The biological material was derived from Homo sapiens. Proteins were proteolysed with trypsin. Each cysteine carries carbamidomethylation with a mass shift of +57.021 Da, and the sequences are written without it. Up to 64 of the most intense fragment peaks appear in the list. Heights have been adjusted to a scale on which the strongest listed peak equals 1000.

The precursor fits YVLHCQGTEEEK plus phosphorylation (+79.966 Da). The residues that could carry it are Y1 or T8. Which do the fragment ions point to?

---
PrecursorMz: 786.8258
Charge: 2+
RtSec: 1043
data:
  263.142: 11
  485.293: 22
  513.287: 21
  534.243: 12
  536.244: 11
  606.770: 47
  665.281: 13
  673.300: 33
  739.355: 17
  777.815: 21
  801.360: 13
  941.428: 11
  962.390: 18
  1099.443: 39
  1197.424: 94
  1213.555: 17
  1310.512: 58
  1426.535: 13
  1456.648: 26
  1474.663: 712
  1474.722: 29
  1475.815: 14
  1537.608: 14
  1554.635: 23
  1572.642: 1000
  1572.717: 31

Modification at T8 explains b5 at 673.300, y9 at 1197.424 and y10 at 1310.512; modification at Y1 does not. The residue carrying it is T8: YVLHCQGT(+79.97)EEEK.

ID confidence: 99%
Identified fragments: y4 at 534.24; y9 at 1197.42; y10 +L at 1310.51; b2 +YV at 263.14; b4 +LH at 513.29; b5 +C at 673.30; b6 +Q at 801.36; b11 at 1426.54; y8-H3PO4 at 962.39; y9-H3PO4 at 1099.44; y10-H3PO4^2+ at 606.77; b8-H3PO4 at 941.43; prec-H2O^2+ at 777.82; prec at 1572.64